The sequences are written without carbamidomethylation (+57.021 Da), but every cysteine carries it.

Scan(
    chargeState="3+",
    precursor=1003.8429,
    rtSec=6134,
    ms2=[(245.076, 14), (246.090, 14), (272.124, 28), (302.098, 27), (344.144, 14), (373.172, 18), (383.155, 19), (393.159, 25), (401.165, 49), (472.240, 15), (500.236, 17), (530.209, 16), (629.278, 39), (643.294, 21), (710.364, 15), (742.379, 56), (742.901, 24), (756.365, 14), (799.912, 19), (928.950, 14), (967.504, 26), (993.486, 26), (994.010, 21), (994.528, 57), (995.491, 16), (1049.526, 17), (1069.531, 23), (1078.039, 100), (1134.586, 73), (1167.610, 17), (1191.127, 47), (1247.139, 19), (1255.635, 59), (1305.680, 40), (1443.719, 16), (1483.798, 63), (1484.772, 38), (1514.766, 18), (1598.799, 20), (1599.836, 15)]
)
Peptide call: VGDEVEIIGLQEEN[Deamidated]SKTTVTGVEMFRK (good, 90%)
Mods: deamidation on N14 | Theoretical neutral mass: 3008.5012 Da | Share of listed intensity explained: 64% | Bonds covered: 13 of 26 | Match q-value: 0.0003 | Protein match: Elongation factor Tu (tuf, A0ABN3ZL50) | Protein positions: 240-266 | Protein's organism: Bacillus atrophaeus | Order not fixed by the main ion series: V1-D3, L10-Q11, S15-T17, T18-V19, T20-V22, E23-K27
Interpreted peaks: 1078.039 = y19^2+, 1134.586 = y20^2+, 1483.798 = y13, 1255.635 = y22^2+, 401.165 = b4, 1191.127 = y21^2+, 629.278 = b6, 272.124 = b3, 302.098 = internal GDE, 967.504 = y8, 1069.531 = y19-17^2+, 1598.799 = y14, 1247.139 = y22-17^2+, 799.912 = y14^2+, 383.155 = b4-18, 373.172 = a4, 1049.526 = y18^2+, 1167.610 = y10, 500.236 = b5, 472.240 = a5, 710.364 = y5, 245.076 = internal DE, 928.950 = y16^2+, 344.144 = internal DEV

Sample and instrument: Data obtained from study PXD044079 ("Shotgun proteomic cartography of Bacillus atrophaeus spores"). The sample was obtained from Bacillus atrophaeus ATCC 9372. Sample details: strain: ATCC 9372; material: spores; extract: SDS-PAGE single band, trypsin digest. enzyme=trypsin. The mass spectrometer was Q Exactive HF.